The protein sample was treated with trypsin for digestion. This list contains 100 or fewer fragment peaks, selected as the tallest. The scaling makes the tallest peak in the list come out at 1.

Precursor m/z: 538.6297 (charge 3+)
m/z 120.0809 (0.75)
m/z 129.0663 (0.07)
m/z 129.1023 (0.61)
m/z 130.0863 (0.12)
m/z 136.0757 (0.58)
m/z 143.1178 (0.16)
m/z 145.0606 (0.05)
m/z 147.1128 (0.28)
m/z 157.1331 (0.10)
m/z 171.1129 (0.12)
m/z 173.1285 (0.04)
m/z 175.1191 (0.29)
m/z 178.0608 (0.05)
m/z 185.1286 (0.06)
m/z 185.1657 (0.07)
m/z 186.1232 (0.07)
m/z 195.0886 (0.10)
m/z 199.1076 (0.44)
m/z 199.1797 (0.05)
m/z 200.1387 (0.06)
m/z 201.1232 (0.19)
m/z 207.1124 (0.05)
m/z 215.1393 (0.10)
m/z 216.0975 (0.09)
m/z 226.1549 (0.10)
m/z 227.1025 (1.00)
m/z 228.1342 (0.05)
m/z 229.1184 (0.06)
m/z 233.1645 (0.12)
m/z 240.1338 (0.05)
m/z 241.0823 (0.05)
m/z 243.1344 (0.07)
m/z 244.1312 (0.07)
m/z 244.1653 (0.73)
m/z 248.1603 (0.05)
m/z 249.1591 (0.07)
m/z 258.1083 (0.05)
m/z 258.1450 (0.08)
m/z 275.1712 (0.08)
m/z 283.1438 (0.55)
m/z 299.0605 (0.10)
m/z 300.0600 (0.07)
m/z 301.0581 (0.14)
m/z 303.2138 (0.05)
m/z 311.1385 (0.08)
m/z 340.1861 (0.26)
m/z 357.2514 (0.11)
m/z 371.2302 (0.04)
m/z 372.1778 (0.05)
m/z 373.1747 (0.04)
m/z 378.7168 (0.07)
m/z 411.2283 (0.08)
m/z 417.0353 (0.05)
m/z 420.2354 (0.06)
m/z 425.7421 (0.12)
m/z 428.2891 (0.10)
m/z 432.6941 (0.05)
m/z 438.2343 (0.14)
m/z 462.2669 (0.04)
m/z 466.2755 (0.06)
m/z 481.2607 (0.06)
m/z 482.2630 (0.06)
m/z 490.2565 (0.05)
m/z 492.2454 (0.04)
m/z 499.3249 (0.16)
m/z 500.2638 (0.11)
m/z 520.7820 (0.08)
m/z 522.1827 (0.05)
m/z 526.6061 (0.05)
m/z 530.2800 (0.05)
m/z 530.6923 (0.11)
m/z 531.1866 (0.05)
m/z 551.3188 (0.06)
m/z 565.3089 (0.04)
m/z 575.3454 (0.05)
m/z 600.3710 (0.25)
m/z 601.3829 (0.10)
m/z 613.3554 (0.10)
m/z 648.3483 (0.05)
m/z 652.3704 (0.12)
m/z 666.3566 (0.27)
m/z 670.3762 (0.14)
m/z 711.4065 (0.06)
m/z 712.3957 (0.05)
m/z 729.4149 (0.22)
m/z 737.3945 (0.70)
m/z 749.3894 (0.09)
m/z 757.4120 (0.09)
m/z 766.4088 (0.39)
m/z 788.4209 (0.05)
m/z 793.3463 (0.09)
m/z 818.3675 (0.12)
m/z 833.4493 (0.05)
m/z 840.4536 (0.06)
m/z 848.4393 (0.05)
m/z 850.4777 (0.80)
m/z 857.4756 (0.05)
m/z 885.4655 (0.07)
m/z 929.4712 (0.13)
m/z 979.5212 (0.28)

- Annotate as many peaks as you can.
  m/z 129.10: y1-H2O
m/z 130.09: y1-NH3
m/z 147.11: y1
m/z 226.15: y2-H2O
m/z 240.13: int. LGS-H2O
m/z 244.13: int. TAA
m/z 244.17: y2
m/z 258.15: int. LGS
m/z 357.25: y3
m/z 371.23: b3
m/z 372.18: int. LEE
m/z 373.17: int. ETAA
m/z 420.24: y8-H2O²⁺
m/z 428.29: y4
m/z 482.26: b4-H2O
m/z 499.32: y5
m/z 500.26: b4
m/z 600.37: y6
m/z 613.36: b5
m/z 652.37: b6-H2O
m/z 670.38: b6
m/z 711.41: y7-H2O
m/z 712.40: y7-NH3
m/z 729.41: y7
m/z 757.41: b7
m/z 840.45: y8-NH3
m/z 857.48: y8
m/z 885.47: b8

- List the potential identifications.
  KLEELGSQETAALPK (confidence 0.99)

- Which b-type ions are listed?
  b3, b4, b5, b6, b7 and b8.